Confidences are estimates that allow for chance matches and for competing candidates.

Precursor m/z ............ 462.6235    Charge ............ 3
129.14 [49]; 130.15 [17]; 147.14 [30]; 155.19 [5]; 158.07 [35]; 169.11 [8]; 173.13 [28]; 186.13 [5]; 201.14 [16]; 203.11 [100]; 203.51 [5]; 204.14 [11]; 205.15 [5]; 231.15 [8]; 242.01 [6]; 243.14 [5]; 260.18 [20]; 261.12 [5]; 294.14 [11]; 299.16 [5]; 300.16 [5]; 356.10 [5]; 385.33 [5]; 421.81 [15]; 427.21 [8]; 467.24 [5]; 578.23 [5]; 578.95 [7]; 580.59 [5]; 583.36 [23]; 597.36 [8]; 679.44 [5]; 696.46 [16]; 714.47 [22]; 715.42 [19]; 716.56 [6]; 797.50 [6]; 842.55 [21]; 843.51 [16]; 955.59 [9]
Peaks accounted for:
  129.14 y1-H2O
  147.14 y1
  203.11 a2
  231.15 b2
  260.18 y2
  300.16 b3-H2O
  421.81 y8++
  714.47 y7
  842.55 y8
  955.59 y9
Assignment: MVSIIKGQGLVIK
Chance of being right: 99%
Competing matches: none close
Modified residues: none
Formula: C63H116N16O16S
Monoisotopic mass: 1384.8476 Da
Error: +0.8 ppm
Backbone bonds with an ion: 6 of 12
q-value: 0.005
Neutral mass: 1384.849 Da
Stretches of unproven order: M1-V2, S3-I4, G7-V11

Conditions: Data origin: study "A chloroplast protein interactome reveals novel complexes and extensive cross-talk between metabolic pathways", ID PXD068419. The sample material stems from Chlamydomonas reinhardtii. Recorded for this sample: material: cells; genotype: expressing Venus-3xFLAG-tagged chloroplast protein; treatment: anti-FLAG affinity purification; medium: TP medium, air bubbling, 150 umol photons m-2 s-1 light; extract: FLAG pull-down eluate, in-gel tryptic digest. Proteins were subjected to digestion with trypsin. For these measurements the instrument was Orbitrap Fusion Lumos. Fragments were measured at unit resolution, so match them within 0.5 m/z.